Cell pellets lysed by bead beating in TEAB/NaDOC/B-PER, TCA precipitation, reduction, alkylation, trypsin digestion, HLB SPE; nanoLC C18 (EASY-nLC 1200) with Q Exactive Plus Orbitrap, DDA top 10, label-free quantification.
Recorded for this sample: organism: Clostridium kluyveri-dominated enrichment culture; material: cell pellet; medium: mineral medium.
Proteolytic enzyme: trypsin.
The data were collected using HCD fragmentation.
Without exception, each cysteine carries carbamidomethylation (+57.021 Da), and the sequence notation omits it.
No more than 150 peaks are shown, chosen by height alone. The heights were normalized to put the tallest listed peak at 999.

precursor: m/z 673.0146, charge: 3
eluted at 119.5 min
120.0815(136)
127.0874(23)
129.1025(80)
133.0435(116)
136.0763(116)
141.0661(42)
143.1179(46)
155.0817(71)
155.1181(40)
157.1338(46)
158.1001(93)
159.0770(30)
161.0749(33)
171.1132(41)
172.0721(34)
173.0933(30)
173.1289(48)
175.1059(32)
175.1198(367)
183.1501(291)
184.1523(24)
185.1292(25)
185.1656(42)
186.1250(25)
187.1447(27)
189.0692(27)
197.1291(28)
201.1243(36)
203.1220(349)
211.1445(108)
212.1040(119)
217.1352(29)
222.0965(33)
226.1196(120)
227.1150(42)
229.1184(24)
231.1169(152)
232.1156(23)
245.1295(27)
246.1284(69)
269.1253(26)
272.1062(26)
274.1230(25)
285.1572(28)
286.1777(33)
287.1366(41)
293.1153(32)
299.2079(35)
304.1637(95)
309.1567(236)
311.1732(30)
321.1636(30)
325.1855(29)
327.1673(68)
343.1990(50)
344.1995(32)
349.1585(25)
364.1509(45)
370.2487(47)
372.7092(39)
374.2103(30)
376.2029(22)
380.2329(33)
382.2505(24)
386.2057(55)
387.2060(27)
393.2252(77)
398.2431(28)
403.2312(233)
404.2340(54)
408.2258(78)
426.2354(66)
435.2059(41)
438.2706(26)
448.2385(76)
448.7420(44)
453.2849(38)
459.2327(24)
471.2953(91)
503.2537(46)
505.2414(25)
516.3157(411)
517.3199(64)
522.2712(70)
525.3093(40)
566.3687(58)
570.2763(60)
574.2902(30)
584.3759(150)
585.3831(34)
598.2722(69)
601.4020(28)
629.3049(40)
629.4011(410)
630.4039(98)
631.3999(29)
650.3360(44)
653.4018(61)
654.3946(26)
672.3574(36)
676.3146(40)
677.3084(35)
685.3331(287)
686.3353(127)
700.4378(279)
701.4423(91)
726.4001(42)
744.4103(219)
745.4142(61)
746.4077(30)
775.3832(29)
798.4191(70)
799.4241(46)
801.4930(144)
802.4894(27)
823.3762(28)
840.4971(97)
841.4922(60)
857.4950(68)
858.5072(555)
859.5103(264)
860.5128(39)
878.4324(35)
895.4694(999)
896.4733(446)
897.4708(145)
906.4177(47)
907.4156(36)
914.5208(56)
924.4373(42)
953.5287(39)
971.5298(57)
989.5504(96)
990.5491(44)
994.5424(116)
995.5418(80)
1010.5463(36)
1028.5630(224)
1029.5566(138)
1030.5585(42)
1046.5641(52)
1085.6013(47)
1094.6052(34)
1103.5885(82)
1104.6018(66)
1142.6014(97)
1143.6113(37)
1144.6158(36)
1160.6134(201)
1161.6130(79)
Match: MVFGYPGATVVPIYEAFR
Conf.: very high
Molecular formula: C97H141N21O24S
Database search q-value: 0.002
Measured neutral mass: 2016.022 Da
Order taken from the database: M1-V2, F3-G4, P6-A8, A16-F17
Peak assignments: imm(F) 120.0815 | imm(Y) 136.0763 | y1 175.1198 | a2 203.1220 | int PGA 226.1196 | b2 231.1169 | int PGAT 327.1673 | int YEA 364.1509 | int PIY 374.2103 | y3-NH3 376.2029 | y3 393.2252 | int PGATV 426.2354 | b4 435.2059 | y7^2+ 448.2385 | y7^2+ isotope 448.7420 | int PIYE 503.2537 | y4-NH3 505.2414 | y4 522.2712 | int PGATVV 525.3093 | a5 570.2763 | int PIYEA 574.2902 | b5 598.2722 | b6-H2O 677.3084 | y5 685.3331 | y5 isotope 686.3353 | y6 798.4191 | y6 isotope 799.4241 | b8 823.3762 | y7 895.4694 | y7 isotope 896.4733 | y7 2nd isotope 897.4708 | b9-H2O 906.4177 | b9-H2O isotope 907.4156 | b9 924.4373 | y8 994.5424 | y8 isotope 995.5418
Probably mixed in: KGLATLCIGGGMGTALIVER (3+, m/z 673.04): b2 186.1250 | b3 299.2079 | y2 304.1637 | b4 370.2487 | y3 403.2312 | b5 471.2953 | y4 516.3157 | b6 584.3759 | y5 629.4011 | y6 700.4378 | b7 744.4103 | b8 857.4950 | y8 858.5072 | b9 914.5208 | y9 989.5504 | b11 1028.5630 | y10 1046.5641 | y11 1103.5885 | y12 1160.6134